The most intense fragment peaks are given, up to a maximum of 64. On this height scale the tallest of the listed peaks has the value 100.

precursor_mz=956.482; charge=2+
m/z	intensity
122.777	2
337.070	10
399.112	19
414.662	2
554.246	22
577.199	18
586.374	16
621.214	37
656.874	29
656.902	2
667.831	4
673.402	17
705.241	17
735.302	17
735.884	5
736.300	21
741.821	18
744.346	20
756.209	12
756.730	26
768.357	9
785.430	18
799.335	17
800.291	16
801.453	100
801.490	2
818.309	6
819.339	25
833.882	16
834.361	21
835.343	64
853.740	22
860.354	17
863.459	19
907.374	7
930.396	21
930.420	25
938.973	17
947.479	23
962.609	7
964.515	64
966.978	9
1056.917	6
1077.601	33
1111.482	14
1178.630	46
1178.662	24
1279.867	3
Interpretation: (+57.02)-FEDGDLTLYQSNAILR
Conf.: 0.40
Alternative assignments: none close
Neutral mass: 1910.949 Da
Annotation: 586.374 = y5, 673.402 = y6, 801.453 = y7, 964.515 = y8, 1077.601 = y9, 1178.662 = y10, 621.214 = b5, 835.343 = b7, 1111.482 = b9, 930.420 = b8-18, 947.479 = precursor-18^2

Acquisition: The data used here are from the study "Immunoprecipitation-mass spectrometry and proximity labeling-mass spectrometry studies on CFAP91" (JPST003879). The sample under study is from Mus musculus. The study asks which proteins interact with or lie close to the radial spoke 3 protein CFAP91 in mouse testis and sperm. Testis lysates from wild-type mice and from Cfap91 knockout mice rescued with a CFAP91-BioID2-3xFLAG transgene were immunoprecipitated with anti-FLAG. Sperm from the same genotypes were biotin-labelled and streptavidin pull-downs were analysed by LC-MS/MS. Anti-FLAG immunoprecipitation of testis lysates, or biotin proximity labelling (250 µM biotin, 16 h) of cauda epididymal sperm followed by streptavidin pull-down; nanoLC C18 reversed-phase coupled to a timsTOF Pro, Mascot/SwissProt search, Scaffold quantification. Experimental condition: method: nanoLC-MS/MS, timsTOF Pro. Digestion was done with trypsin.